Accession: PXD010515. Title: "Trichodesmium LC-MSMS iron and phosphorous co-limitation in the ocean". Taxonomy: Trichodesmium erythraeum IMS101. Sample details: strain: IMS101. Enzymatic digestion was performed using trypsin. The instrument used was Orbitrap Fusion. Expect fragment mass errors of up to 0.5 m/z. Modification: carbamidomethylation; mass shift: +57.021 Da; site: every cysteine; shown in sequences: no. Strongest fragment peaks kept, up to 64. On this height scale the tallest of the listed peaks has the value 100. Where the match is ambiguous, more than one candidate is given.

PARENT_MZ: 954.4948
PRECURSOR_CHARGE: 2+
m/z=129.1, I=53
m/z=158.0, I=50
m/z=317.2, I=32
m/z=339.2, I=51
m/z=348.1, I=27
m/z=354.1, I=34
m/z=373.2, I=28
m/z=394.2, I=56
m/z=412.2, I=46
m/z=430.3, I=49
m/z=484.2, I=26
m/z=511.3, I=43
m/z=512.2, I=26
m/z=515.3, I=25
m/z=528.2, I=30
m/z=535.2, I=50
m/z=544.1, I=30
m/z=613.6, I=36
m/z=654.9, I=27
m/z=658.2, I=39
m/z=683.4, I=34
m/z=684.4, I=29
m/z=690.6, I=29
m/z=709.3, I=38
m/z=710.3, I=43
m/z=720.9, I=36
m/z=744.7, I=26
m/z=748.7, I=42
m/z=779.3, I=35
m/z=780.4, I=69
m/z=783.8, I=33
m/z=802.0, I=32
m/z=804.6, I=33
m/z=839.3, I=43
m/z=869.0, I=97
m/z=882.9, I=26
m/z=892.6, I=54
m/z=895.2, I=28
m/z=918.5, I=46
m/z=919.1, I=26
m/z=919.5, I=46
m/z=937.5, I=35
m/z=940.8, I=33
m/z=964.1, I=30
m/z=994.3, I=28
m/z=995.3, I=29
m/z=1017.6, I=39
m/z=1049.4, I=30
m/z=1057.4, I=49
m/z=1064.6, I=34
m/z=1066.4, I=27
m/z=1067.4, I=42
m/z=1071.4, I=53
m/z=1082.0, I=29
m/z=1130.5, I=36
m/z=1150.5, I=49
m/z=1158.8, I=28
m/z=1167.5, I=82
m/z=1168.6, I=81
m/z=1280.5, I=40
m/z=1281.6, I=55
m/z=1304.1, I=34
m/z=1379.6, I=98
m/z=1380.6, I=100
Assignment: ATVGTVVLTNNEYQTAAR
ID confidence: 0.90
Modified residues: none
Formula: C81H134N24O29
Theoretical neutral mass: 1906.9749 Da
Explained intensity: 24%
Backbone bonds with an ion: 8 of 17
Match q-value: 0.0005
Species: Trichodesmium erythraeum
Peak labels: 317.2 -> y3+, 412.2 -> b5-H2O+, 430.3 -> b5+, 511.3 -> b6-H2O+, 690.6 -> y12++, 709.3 -> y6+, 919.1 -> y17++, 1049.4 -> y9-NH3+, 1066.4 -> y9+, 1167.5 -> y10+, 1280.5 -> y11+, 1379.6 -> y12+, 1380.6 -> y12+ iso1